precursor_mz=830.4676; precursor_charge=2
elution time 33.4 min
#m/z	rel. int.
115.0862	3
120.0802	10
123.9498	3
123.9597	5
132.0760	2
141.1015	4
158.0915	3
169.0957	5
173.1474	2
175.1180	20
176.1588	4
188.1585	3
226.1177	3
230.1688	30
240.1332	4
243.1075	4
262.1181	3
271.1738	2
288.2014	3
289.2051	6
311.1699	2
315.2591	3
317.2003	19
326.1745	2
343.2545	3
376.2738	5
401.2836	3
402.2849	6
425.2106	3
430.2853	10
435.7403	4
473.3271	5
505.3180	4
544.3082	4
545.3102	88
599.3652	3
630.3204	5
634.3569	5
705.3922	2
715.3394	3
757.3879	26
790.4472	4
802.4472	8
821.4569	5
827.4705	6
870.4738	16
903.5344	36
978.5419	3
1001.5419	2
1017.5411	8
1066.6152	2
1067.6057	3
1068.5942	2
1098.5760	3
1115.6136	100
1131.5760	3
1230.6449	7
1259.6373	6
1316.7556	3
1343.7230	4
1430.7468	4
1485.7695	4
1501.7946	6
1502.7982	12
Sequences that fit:
  [TMT6plex]-SLDPDLFNQILR (confidence 99%)
PTMs: a TMT 6/10/11-plex tag on the N-terminus
Elemental formula: C72[13C]4H123N18[15N]O22
Protein: RNA polymerase II-associated protein 3 (RPAP3, Q5ZKQ3)
Measured neutral mass: 1658.921 Da
Residues whose order the peaks leave open: P4-D5
Ion assignments: y1 175.1180; y2 288.2014; y3 401.2836; y6 790.4472; y7 903.5344; y9 1115.6136; y10 1230.6449; y11 1343.7230; b1 317.2003; b2 430.2853; b3 545.3102; b5 757.3879; b6 870.4738; b7 1017.5411; b8 1131.5760; b9 1259.6373; y1-NH3 158.0915; y2-NH3 271.1738; y8-NH3 1001.5419; a1 289.2051; a2 402.2849; p-H2O^2 821.4569; int NQ 243.1075; int FN 262.1181; int PDLFNQ 715.3394; imm(F) 120.0802; tag ion 230.1688

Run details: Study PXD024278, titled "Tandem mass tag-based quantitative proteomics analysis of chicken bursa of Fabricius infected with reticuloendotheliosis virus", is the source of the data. This sample is of Gallus gallus origin. Sample conditions: strain: specific-pathogen-free chicken; material: bursa of Fabricius; fraction: 8. Proteolysis: trypsin. How were the spectra acquired? On Q Exactive Plus, using HCD.